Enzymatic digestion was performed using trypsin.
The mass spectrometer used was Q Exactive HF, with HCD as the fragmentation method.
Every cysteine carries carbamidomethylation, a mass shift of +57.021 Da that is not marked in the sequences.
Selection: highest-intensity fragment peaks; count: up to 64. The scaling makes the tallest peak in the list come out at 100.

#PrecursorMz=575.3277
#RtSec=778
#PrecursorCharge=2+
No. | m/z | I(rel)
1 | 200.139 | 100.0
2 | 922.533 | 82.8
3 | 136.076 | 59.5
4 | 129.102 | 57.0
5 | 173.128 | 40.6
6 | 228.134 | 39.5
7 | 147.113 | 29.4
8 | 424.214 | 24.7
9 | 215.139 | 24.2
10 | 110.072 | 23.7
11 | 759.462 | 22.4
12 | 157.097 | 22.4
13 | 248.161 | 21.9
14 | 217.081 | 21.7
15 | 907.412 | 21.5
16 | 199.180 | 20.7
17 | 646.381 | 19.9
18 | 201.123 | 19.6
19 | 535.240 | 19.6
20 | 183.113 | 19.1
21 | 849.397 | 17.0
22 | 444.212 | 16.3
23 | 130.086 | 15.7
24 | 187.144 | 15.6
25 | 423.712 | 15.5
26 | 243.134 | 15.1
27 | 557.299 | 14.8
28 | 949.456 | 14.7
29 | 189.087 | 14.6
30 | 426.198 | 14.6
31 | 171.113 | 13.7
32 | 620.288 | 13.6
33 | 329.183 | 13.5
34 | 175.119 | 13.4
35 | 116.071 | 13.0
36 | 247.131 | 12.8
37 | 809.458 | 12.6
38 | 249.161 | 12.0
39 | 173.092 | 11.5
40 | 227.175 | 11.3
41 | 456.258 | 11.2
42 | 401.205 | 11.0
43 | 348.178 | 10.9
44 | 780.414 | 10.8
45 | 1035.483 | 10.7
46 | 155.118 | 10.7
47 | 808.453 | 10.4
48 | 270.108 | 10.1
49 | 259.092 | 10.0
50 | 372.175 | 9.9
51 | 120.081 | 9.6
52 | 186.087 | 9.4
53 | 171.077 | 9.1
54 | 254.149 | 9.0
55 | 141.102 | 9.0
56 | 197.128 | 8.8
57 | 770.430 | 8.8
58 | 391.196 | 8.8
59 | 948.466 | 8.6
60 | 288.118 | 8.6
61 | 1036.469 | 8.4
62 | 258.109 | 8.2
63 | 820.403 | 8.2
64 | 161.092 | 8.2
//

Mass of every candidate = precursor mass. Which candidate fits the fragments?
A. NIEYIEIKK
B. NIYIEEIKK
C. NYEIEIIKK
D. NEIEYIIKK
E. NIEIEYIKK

B fits best.

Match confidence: good, 95%
Fragment assignments:
m/z 200.139: a2
m/z 922.533: y7
m/z 136.076: immonium Y
m/z 129.102: y1-H2O
m/z 228.134: b2
m/z 147.113: y1
m/z 759.462: y6
m/z 646.381: y5
m/z 535.240: int. YIEE
m/z 130.086: y1-NH3
m/z 372.175: int. IEE
m/z 391.196: b3